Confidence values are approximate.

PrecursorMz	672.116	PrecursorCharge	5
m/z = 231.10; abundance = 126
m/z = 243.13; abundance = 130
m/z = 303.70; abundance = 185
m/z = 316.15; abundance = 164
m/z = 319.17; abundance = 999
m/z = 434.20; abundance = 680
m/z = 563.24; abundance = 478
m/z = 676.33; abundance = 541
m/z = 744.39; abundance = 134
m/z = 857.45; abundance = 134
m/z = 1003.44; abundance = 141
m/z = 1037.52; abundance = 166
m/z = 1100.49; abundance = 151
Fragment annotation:
319.17,y3 +GSR
434.20,y4 +D
563.24,y5 +E
676.33,y6 +L
243.13,int. IE
316.15,int. LSD
Rank 1: TALSDIEVIHKDVEGAFYHM(+15.99)NYMLEDGSR
Probability: 0.40
Other candidates: TALSDIEVIHKDVEGAFYHMNYM(+15.99)LEDGSR 0.20; other 0.40
The doubt is over which residue is modified.
Observed mass: 3355.544 Da

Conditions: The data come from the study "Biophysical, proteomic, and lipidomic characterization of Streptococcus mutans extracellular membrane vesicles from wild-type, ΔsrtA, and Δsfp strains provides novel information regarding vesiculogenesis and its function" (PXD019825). The specimen is from Streptococcus mutans serotype C. The sample: material: cytoplasmic membrane; medium: Terleckyj defined medium; genotype: srtA deletion. The sample was digested using trypsin. Recorded on Q Exactive HF.